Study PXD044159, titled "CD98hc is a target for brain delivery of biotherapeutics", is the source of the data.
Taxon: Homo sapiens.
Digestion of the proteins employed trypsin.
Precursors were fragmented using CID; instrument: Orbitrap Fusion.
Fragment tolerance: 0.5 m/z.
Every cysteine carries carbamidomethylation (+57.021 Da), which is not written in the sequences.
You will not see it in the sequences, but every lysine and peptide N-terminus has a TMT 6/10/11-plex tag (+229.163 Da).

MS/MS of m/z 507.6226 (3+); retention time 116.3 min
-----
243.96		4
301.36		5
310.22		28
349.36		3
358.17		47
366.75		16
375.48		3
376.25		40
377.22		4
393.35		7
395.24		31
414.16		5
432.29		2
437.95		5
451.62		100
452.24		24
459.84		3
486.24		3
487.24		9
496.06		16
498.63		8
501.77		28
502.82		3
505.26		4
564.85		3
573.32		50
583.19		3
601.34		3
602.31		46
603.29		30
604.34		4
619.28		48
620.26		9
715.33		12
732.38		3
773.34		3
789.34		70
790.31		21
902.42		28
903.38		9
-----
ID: ELMWLNEK (98%)
Elemental formula: C64[13C]8H115N13[15N]2O18S
Theoretical neutral mass: 1519.8474 Da
Precursor mass error: -1.0 ppm
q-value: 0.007
Source protein: Plectin (PLEC, Q15149)
Residues: 765-772
Species: Homo sapiens
Measured neutral mass: 1519.846 Da
Marked peaks:
m/z 310.22: y3++
m/z 358.17: y1-H2O
m/z 366.75: y4++
m/z 376.25: y1
m/z 377.22: y1 13C
m/z 395.24: b4++
m/z 451.62: b5++
m/z 459.84: y5++
m/z 487.24: y2-H2O
m/z 501.77: precursor-H2O+++
m/z 505.26: y2
m/z 573.32: b7++
m/z 601.34: y3-H2O
m/z 602.31: y3-NH3
m/z 619.28: y3
m/z 620.26: y3 13C
m/z 715.33: y4-NH3
m/z 732.38: y4
m/z 789.34: b4
m/z 790.31: b4 13C
m/z 902.42: b5
m/z 903.38: b5 13C